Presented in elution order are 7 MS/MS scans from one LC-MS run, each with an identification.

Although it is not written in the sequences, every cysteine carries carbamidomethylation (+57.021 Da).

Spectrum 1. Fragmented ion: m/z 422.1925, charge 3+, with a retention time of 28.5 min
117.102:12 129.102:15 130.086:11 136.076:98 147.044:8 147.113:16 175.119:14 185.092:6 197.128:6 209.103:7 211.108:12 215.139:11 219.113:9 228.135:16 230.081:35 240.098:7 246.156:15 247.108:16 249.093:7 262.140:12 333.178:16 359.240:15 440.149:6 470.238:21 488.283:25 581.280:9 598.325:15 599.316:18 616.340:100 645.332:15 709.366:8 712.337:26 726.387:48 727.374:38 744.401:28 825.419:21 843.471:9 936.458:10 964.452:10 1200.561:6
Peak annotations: y1-H2O (129.10); y1-NH3 (130.09); Imm-Y (136.08); y1 (147.11); b2-CH4SO (247.11); y2 (262.14); y3 (333.18); b3 (440.15); y4 (470.24); y6 (712.34); y7 (825.42); y8-H2O (936.46)
Candidate peptides: {"YM[+15.9949]ELNQHADK": "confident, 99%"}
Modified residues: oxidation on M2
Calculated mass: 1263.5554 Da
Mass error: +0.2 ppm
Explained intensity: 35%
Probably co-isolated: VQQELAR, charge 2, m/z 422.24; its peaks: y1 (175.12); b2 (228.14); y2 (246.16); y3 (359.24); y4 (488.28); y5 (616.34); y6 (744.40)

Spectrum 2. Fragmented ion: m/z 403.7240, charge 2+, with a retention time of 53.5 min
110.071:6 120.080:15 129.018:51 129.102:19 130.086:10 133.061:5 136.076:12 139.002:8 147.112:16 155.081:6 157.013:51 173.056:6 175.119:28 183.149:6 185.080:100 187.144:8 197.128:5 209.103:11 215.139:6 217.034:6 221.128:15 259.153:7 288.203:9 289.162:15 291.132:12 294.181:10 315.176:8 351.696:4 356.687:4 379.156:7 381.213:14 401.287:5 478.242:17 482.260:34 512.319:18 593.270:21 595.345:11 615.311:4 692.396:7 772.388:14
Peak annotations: Imm-F (120.08); y1-H2O (129.10); y1-NH3 (130.09); y1 (147.11); y2 (294.18); y3 (381.21); y4 (482.26); y5 (595.35); y6 (692.40)
Candidate peptides: {"NPLTSFK": "confident, 99%"}
Modified residues: none
Calculated mass: 805.4334 Da
Mass error: +0.1 ppm
Explained intensity: 22%

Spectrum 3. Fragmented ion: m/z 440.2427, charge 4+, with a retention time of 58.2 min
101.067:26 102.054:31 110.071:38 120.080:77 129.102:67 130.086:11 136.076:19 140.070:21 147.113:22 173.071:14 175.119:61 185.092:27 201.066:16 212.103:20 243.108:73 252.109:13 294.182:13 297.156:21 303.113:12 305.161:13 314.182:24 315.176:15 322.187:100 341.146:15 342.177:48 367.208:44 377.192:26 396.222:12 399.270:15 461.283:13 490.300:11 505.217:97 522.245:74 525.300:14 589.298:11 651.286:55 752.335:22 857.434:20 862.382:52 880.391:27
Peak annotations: Imm-H (110.07); y1-H2O (129.10); y1-NH3 (130.09); y1 (147.11); b2 (252.11); y3-H2O (377.19); y5-CH4SO (525.30); y5 (589.30); b7 (857.43)
Candidate peptides: {"NHLQHLNIAKPPTM[+15.9949]K": "probable, 90%"}
Modified residues: oxidation on M14
Calculated mass: 1756.9407 Da
Mass error: +0.6 ppm
Explained intensity: 17%

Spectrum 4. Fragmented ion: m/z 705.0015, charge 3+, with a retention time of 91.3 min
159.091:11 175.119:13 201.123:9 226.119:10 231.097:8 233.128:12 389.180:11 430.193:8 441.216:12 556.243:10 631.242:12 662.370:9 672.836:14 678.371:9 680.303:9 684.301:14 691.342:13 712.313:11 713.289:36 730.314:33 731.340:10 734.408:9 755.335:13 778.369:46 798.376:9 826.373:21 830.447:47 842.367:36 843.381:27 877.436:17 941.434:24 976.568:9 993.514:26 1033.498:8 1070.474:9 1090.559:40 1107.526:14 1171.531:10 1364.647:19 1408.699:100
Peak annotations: Imm-W (159.09); int TDNV (430.19); y3 (441.22); y4 (556.24); b5 (631.24); y5 (684.30); y6-CH4SO (691.34); b6-H2O (712.31); b6-NH3 (713.29); b6 (730.31); y6 (755.34); y7-CH4SO (778.37); b7-NH3 (826.37); y7 (842.37); y8-CH4SO (877.44); y8 (941.43); y9 (1070.47); y10-CH4SO (1107.53); y10 (1171.53)
Candidate peptides: {"WNTDNVLVTEVSAQDFM[+15.9949]K": "confident, 99%"}
Modified residues: oxidation on M17
Calculated mass: 2111.9834 Da
Mass error: -0.3 ppm
Explained intensity: 46%

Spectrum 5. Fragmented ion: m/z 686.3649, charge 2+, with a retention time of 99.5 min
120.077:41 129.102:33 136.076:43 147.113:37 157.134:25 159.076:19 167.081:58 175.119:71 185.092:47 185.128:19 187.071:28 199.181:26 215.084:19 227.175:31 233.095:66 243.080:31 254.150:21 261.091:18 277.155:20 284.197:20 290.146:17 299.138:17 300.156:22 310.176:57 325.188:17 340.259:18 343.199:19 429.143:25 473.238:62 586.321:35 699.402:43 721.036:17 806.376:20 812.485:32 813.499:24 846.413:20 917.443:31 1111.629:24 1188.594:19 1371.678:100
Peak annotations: y1-H2O (129.10); Imm-Y (136.08); y1 (147.11); a2 (233.10); b2-H2O (243.08); b2 (261.09); int GLL (284.20); int EGL (300.16); y2 (310.18); int LLI (340.26); b4-H2O (429.14); y3 (473.24); y4 (586.32); y5 (699.40); y6 (812.49); y9 (1111.63)
Candidate peptides: {"EMEGLLIIYYK": "confident, 99%"}
Modified residues: none
Calculated mass: 1370.7156 Da
Mass error: -0.2 ppm
Explained intensity: 44%

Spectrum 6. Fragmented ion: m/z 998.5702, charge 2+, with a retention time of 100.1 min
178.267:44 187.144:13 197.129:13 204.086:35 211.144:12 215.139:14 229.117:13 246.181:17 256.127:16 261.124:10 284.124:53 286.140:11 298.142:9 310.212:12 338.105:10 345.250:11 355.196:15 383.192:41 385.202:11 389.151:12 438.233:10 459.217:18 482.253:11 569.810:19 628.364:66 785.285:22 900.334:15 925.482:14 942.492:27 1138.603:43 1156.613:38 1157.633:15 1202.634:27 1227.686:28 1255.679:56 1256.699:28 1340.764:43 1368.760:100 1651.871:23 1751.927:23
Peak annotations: a2 (187.14); b2-H2O (197.13); int LP (211.14); b2 (215.14); int LD (229.12); y2 (246.18); int PGE (284.12); int GEV (286.14); int VLP (310.21); y3 (345.25); int PGEV (383.19); b10-H2O^2 (569.81); y6 (628.36); b8 (942.49); b10-H2O (1138.60); b10 (1156.61); a11 (1227.69); b11 (1255.68); b12 (1368.76); b15 (1651.87)
Candidate peptides: {"TLDDRDLLITVLPGEVVK": "probable, 90%"}
Modified residues: none
Calculated mass: 1995.1252 Da
Mass error: +0.3 ppm
Explained intensity: 61%

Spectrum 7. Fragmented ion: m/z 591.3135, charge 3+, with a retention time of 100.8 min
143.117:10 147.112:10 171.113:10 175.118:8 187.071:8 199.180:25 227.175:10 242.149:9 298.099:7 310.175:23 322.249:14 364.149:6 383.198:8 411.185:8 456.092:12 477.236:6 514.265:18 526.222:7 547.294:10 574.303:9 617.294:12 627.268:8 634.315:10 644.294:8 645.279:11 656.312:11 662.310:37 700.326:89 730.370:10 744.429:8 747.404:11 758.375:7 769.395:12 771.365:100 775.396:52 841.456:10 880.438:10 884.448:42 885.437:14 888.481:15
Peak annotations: a2 (143.12); y1 (147.11); b2 (171.11); int GE (187.07); int LI-CO (199.18); int LI (227.18); int IAG (242.15); y2 (310.18); int EYA (364.15); b4-NH3 (411.19); int EYAL (477.24); y4 (514.27); y10-NH3^2 (547.29); a6 (634.32); b6 (662.31); y6 (700.33); a7 (747.40); b7-NH3 (758.38); y7 (771.37); b7 (775.40); y8 (884.45); b8 (888.48)
Candidate peptides: {"IGQEYALIIAGEGFYK": "confident, 99%"}
Modified residues: none
Calculated mass: 1770.9192 Da
Mass error: -0.3 ppm
Explained intensity: 74%

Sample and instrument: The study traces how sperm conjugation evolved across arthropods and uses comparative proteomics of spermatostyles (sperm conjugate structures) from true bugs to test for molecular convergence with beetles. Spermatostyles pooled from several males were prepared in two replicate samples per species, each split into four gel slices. The sample: organism: Cuerna striata; material: spermatostyles (pooled from several males); extract: SDS-PAGE gel slice, in-gel tryptic digest; fraction: gel slice 3. The digestion used trypsin. The mass spectrometer used for acquisition was Orbitrap Fusion Lumos.